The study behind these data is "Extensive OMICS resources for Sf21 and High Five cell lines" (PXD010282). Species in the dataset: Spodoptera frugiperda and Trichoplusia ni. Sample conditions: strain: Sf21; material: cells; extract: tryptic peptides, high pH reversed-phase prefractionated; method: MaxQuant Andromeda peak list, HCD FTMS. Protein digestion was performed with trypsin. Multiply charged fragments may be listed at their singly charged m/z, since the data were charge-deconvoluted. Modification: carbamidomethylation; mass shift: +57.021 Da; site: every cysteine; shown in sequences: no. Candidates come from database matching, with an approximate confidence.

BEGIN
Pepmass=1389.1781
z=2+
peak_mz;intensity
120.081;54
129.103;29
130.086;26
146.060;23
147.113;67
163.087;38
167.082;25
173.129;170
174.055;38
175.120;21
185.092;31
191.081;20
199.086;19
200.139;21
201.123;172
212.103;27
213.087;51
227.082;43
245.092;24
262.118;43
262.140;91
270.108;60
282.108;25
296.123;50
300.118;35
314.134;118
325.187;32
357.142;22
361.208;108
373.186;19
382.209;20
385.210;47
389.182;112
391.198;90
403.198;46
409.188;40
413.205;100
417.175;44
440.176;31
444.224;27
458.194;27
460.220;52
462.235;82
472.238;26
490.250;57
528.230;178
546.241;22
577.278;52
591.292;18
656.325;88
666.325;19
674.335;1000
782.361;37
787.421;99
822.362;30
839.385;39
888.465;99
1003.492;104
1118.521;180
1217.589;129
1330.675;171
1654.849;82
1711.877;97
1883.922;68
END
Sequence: SIW[Trp->Kynurenin]AFGPDSTGPNILVDDTLPSEVDK
Posterior probability: 90%
Elemental formula: C123H189N29O44
Calculated mass: 2776.3443 Da
Matched intensity: 84%
Bonds covered: 18 of 25
Residues whose order the peaks leave open: S1-I2, F5-G6, P7-T10, P12-I14
Marked peaks:
  674.335 y6
  1118.521 y10
  528.230 internal PSEVD
  201.123 b2
  1330.675 y12
  173.129 a2
  1217.589 y11
  314.134 internal PSE
  361.208 y3
  1003.492 y9
  413.205 internal PSEV
  787.421 y7
  888.465 y8
  1711.877 y16
  262.140 y2
  391.198 b3
  656.325 y6-H2O
  1654.849 y15
  462.235 b4
  147.113 y1
  270.108 internal GPD
  490.250 y4
  120.081 Imm-F
  577.278 y5
  213.087 internal PD
  296.123 internal PSE-H2O
  417.175 internal FGPD
  262.118 internal W[Trp->Kynurenin]A
  409.188 internal W[Trp->Kynurenin]AF
  300.118 internal PDS
  325.187 internal PNI
  185.092 internal PS
  129.103 y1-H2O
  444.224 b4-H2O
  212.103 internal PN
  130.086 y1-NH3
  472.238 y4-H2O
  167.082 internal PS-H2O
  282.108 internal PDS-H2O
  357.142 internal GPDS
  382.209 internal GPNI
  373.186 b3-H2O
  666.325 b6
  591.292 b5-H2O